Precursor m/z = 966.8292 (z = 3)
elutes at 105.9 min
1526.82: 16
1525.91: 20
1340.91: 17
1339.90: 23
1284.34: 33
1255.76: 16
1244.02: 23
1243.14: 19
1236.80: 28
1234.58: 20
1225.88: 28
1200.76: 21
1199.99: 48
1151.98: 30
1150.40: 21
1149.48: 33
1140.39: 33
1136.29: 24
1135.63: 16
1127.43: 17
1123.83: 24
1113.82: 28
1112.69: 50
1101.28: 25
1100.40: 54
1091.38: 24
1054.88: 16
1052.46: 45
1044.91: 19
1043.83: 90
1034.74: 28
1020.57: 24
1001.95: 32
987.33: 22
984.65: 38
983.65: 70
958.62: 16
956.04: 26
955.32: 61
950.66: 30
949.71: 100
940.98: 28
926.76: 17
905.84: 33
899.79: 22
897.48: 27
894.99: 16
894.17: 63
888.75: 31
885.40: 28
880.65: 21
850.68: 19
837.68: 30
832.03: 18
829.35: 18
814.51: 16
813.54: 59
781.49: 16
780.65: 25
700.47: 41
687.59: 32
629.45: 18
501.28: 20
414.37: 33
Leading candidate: SPFGGGVH[Carbamidomethyl]TPELHADNLEGILAQSPGLK
Reliability: favoured
Not ruled out: [Carbamidomethyl]-SPFGGGVHTPELHADNLEGILAQSPGLK - outside chance
Marked peaks (top candidate):
1526.82: 16 (y15 isotope)
1525.91: 20 (y15)
1340.91: 17 (y13 isotope)
1339.90: 23 (y13)
1284.34: 33 (y25^2+)
1255.76: 16 (y24^2+)
1244.02: 23 (?)
1243.14: 19 (b24^2+)
1236.80: 28 (b12)
1234.58: 20 (?)
1225.88: 28 (y12)
1200.76: 21 (?)
1199.99: 48 (b23^2+)
1151.98: 30 (?)
1150.40: 21 (?)
1149.48: 33 (y21^2+)
1140.39: 33 (?)
1136.29: 24 (?)
1135.63: 16 (b22^2+)
1127.43: 17 (?)
1123.83: 24 (?)
1113.82: 28 (y11 isotope)
1112.69: 50 (y11)
1101.28: 25 (?)
1100.40: 54 (b21^2+)
1091.38: 24 (?)
1054.88: 16 (?)
1052.46: 45 (y20^2+)
1044.91: 19 (?)
1043.83: 90 (b20^2+)
1034.74: 28 (b20-H2O^2+)
1020.57: 24 (?)
1001.95: 32 (y19^2+)
987.33: 22 (b19^2+)
984.65: 38 (y10 isotope)
983.65: 70 (y10)
958.62: 16 (b18^2+)
956.04: 26 (?)
955.32: 61 (?)
950.66: 30 (?)
949.71: 100 (b18-H2O^2+)
940.98: 28 (?)
926.76: 17 (y9)
905.84: 33 (y26^3+)
899.79: 22 (?)
897.48: 27 (b9)
894.99: 16 (?)
894.17: 63 (b17^2+)
888.75: 31 (y17^2+)
885.40: 28 (?)
880.65: 21 (?)
850.68: 19 (?)
837.68: 30 (b16^2+ or y24^3+)
832.03: 18 (y16^2+)
829.35: 18 (?)
814.51: 16 (y8 isotope)
813.54: 59 (y8)
781.49: 16 (?)
780.65: 25 (b15^2+)
700.47: 41 (y7)
687.59: 32 (b13^2+)
629.45: 18 (y6)
501.28: 20 (y5)
414.37: 33 (y4)

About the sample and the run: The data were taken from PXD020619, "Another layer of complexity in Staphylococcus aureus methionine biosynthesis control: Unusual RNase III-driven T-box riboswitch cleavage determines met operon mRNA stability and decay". Origin (species): Staphylococcus aureus subsp. aureus str. Newman. Glass-bead lysis, TCEP reduction, iodoacetamide alkylation, tryptic in-solution digest, C18 ZipTip desalting; nanoLC (20 cm C18, 180 min acetonitrile gradient) on Orbitrap Elite/Velos Pro, full scan at 60,000 resolution, top-20 CID MS/MS in ion trap. Sample details: strain: Newman; material: cells; medium: chemically defined medium without methionine; treatment: methionine addition after methionine deprivation; dose: 10 mM methionine; time: 60 min after methionine addition; method: Orbitrap Elite, label-free. Cleavage enzyme: trypsin. Fragmentation was carried out by CID. Expect fragment mass errors of up to 0.5 m/z.